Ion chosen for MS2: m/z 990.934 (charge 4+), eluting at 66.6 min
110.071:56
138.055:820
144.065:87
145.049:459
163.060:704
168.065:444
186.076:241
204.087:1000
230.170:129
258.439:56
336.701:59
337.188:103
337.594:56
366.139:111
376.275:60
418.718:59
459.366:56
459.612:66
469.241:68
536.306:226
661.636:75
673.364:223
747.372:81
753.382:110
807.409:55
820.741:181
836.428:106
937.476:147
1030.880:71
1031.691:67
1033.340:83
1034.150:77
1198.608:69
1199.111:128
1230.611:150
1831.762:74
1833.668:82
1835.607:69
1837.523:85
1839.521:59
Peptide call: not identified
Precursor neutral mass: 3959.707 Da

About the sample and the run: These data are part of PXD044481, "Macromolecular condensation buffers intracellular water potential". Organism(s): Mus musculus. Digest: trypsin. The peptide ions were fragmented by HCD; the mass spectrometer was Q Exactive.